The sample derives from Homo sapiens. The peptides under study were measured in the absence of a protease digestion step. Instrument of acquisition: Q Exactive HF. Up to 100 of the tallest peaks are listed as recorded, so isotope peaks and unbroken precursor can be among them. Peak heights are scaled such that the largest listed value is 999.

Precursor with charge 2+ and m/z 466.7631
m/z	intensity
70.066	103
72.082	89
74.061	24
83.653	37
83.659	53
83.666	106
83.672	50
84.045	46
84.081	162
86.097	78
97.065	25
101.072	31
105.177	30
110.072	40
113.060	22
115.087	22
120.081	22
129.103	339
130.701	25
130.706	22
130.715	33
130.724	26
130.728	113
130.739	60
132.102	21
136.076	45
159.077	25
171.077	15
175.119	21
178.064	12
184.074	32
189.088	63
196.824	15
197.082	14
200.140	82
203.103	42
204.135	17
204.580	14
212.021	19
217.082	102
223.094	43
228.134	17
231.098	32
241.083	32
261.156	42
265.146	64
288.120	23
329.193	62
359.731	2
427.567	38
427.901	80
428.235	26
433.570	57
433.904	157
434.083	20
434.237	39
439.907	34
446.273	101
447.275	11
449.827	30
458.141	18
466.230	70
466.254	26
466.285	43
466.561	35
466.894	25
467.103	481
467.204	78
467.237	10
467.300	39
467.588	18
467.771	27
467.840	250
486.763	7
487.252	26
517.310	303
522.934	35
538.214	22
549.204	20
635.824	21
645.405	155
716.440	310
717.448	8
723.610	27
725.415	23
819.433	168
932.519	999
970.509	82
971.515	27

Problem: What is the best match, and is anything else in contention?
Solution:
#1 SEAKAGTRL: 99%

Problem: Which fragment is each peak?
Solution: y1 = 132.102, y4 = 446.273, y5 = 517.310, y6 = 645.405, y7 = 716.440, b2 = 217.082, b3 = 288.120, b5 = 487.252, a2 = 189.088, precursor = 932.519, T immonium = 74.061, E-H2O immonium = 84.045, K-NH3 immonium = 84.081, L/I immonium = 86.097, y4+i = 447.275, y7+i = 717.448

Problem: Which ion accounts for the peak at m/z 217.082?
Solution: m/z 217.082 is identified as b2, representing the first 2 residues (SE), charge 1+.

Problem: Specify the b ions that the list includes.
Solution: b2, b3 and b5.

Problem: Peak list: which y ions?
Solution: y1, y4, y5, y6 and y7.

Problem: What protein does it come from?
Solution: Bromodomain adjacent to zinc finger domain protein 1A (BAZ1A, Q9NRL2), residues 1514 to 1522.